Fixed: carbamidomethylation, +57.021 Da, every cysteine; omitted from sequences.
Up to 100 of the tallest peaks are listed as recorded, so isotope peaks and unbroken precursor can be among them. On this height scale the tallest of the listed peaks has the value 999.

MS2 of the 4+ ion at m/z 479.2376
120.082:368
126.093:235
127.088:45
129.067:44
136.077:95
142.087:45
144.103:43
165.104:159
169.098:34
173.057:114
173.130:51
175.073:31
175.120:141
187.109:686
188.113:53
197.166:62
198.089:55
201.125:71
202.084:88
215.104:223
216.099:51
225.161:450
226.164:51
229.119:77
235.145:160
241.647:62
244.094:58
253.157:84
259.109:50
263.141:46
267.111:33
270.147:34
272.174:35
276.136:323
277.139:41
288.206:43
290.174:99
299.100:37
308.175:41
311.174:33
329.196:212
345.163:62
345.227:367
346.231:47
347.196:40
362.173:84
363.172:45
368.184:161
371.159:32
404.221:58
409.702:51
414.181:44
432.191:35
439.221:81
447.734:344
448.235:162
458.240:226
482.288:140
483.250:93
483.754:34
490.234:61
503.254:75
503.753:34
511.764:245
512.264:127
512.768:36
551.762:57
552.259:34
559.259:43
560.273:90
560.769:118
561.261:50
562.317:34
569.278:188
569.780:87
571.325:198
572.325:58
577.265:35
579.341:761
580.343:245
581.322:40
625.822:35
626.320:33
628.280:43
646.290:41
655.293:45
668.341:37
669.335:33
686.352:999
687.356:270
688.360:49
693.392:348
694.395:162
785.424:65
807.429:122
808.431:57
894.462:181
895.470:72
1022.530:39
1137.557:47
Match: DVFQSSLDGASNNPHGLR [99%]
Molecular formula: C80H124N26O29; Mass error: +9.7 ppm; Explained intensity: 63%; From protein: Melanoma-associated antigen B10 (MAGEB10, Q96LZ2); Position in protein: 48-65; Precursor neutral mass: 1912.921 Da
Labelled peaks:
579.341	y5
187.109	a2
120.082	imm. F
345.227	y3
693.392	y6
447.734	y8++
276.136	internal FQ
580.343	y5 13C
511.764	y10++
215.104	b2
569.278	y11++
894.462	y8
694.395	y6 13C
448.235	y8++ 13C
175.120	y1
482.288	y4
512.264	y10++ 13C
807.429	y7
560.769	y11-NH3++
173.057	internal DG
290.174	y5++
483.250	y9++
560.273	y11-H2O++
202.084	internal SN
569.780	y11++ 13C
362.173	b3
439.221	y8-NH3++
229.119	internal LD
503.254	y10-NH3++
895.470	y8 13C
201.125	internal SL
241.647	y4++
490.234	b4
244.094	internal DGA
404.221	y7++
808.431	y7 13C
198.089	internal QS-H2O
188.113	a2 13C
173.130	internal SL-CO
216.099	internal QS
346.231	y3 13C
1137.557	y11
363.172	internal FQS
129.067	internal GA
559.259	b5-H2O
288.206	y2
277.139	internal FQ 13C
308.175	internal HGL
646.290	b6-H2O
347.196	y6++
1022.530	y10
512.768	y10++ 13C2
625.822	y12++
577.265	b5
562.317	y5-NH3
503.753	y10-NH3++ 13C
483.754	y9++ 13C
626.320	y12++ 13C
669.335	y13++
175.073	internal SS

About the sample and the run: Biological source: Homo sapiens. The digesting enzyme was trypsin. Fragmented by HCD.